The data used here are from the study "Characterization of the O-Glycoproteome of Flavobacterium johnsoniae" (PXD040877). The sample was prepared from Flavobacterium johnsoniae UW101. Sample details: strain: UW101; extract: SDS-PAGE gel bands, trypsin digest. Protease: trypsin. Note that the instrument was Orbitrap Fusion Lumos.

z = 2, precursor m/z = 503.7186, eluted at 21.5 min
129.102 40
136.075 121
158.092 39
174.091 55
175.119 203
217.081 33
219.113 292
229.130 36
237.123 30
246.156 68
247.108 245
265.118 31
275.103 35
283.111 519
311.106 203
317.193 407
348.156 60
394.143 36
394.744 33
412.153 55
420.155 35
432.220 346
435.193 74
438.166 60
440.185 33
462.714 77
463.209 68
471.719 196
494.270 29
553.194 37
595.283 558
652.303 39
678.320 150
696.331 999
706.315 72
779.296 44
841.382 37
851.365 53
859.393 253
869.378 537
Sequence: M[+15.9949]YTYDAAR, confident, 99%
PTMs: oxidation on M1; Elemental formula: C43H63N11O15S; Theoretical neutral mass: 1005.4226 Da; Mass error: +0.1 ppm; Matched intensity: 74%; Protein match: cellulase (Fjoh_1022, A5FL64); Residues: 259-266; Neutral mass: 1005.423 Da
Peak identities:
- 175.119: y1 +R
- 246.156: y2 +A
- 317.193: y3 +A
- 432.220: y4 +D
- 595.283: y5 +Y
- 696.331: y6 +T
- 859.393: y7 +Y
- 311.106: b2 +M[+15.9949]Y
- 412.153: b3 +T
- 158.092: y1-NH3
- 229.130: y2-NH3
- 678.320: y6-H2O
- 841.382: y7-H2O
- 247.108: b2-CH4SO
- 348.156: b3-CH4SO
- 394.143: b3-H2O
- 283.111: a2
- 471.719: p-CH4SO²⁺
- 237.123: int YT-CO
- 265.118: int YT
- 136.075: imm. Y